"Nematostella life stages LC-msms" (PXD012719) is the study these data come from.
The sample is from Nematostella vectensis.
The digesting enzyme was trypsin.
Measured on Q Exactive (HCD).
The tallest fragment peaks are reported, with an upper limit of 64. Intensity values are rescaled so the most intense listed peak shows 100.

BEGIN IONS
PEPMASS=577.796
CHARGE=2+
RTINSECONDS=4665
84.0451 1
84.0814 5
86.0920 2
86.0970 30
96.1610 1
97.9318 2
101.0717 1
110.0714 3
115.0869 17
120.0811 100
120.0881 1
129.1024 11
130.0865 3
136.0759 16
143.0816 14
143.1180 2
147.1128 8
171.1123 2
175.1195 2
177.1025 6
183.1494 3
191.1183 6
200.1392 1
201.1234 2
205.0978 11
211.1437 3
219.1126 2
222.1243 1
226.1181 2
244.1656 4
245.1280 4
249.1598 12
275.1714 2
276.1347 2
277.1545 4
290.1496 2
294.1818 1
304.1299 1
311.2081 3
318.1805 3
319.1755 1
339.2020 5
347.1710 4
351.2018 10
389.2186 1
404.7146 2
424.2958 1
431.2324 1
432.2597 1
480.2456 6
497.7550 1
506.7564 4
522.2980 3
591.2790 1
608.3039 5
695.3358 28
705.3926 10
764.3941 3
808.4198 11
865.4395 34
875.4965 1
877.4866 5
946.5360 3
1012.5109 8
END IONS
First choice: AAFGLSQEGFK - 99%
Intensity explained: 78%
Bonds covered: 9 of 10
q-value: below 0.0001
Protein: succinate dehydrogenase (NEMVEDRAFT_v1g113343, A7SCJ3)
Protein's organism: Nematostella vectensis
Measured neutral mass: 1153.577 Da
Annotated peaks: {"120.0811": "imm. F", "865.4395": "y8", "86.0970": "imm. L/I", "695.3358": "y6", "115.0869": "a2", "143.0816": "b2", "129.1024": "y1-H2O", "808.4198": "y7", "205.0978": "int(FG)", "351.2018": "y3", "1012.5109": "y9", "147.1128": "y1", "480.2456": "y4", "191.1183": "int(AF-CO)", "177.1025": "int(FG-CO)", "608.3039": "y5", "84.0814": "imm. K-NH3", "347.1710": "b4", "277.1545": "y2-NH3", "506.7564": "y9^2", "318.1805": "int(FGL)", "130.0865": "y1-NH3", "404.7146": "y7^2", "171.1123": "int(GL)", "201.1234": "int(LS)", "276.1347": "int(AFG)", "290.1496": "b3", "143.1180": "int(GL-CO)", "219.1126": "int(AF)", "294.1818": "y2", "497.7550": "y9-H2O^2", "591.2790": "y5-NH3", "319.1755": "a4", "101.0717": "imm. Q", "389.2186": "int(AFGL)", "84.0451": "imm. E-H2O"}